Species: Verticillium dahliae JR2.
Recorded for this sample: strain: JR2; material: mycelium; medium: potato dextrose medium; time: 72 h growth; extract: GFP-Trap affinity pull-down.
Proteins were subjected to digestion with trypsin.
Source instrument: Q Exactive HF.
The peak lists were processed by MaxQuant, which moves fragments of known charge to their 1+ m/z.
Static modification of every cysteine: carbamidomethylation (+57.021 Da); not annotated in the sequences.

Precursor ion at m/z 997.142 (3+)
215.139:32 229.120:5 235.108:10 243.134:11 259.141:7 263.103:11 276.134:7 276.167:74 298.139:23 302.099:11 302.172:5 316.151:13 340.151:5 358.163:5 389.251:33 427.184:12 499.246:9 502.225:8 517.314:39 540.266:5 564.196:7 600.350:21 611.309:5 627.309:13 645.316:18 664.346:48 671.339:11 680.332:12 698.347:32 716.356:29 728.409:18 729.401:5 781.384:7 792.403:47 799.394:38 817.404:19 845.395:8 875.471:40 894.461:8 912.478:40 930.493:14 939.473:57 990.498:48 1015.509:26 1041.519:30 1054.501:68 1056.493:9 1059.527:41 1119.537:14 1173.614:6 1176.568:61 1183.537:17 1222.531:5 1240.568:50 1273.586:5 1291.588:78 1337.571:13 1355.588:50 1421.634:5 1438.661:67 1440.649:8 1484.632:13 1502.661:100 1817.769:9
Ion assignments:
* 215.139 = b2
* 229.120 = internal ID
* 235.108 = internal FD-CO
* 243.134 = internal IE
* 259.141 = y2-NH3
* 263.103 = internal FD
* 276.134 = internal FQ
* 276.167 = y2
* 298.139 = internal IDS-H2O
* 302.099 = internal DGE
* 302.172 = b3
* 316.151 = internal IDS
* 340.151 = internal EID-H2O
* 358.163 = internal EID
* 389.251 = y3
* 499.246 = b6-H2O
* 517.314 = y4
* 600.350 = y5-CH4SO
* 627.309 = b7-H2O
* 645.316 = b7
* 664.346 = y5
* 698.347 = b8-H2O
* 716.356 = b8
* 728.409 = y6-CH4SO
* 792.403 = y6
* 799.394 = b9-H2O
* 817.404 = b9
* 875.471 = y7-CH4SO
* 912.478 = b10-H2O
* 930.493 = b10
* 939.473 = y7
* 990.498 = y8-CH4SO
* 1041.519 = b11-H2O
* 1054.501 = y8
* 1059.527 = b11
* 1119.537 = y9-CH4SO
* 1176.568 = y10-CH4SO
* 1183.537 = y9
* 1240.568 = y10
* 1291.588 = y11-CH4SO
* 1337.571 = y11-H2O
* 1355.588 = y11
* 1438.661 = y12-CH4SO
* 1484.632 = y12-H2O
* 1502.661 = y12
Peptide: TLSSGAQATIEIDSLFDGEDFQM(ox)QITR, high, 99%
Modifications: oxidation on M23; Elemental formula: C127H201N33O48S; Monoisotopic mass: 2988.4022 Da; Explained intensity: 90%; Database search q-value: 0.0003; Order not shown by the fragments: T1-L2, S4-Q7, I12-L15, T26-R27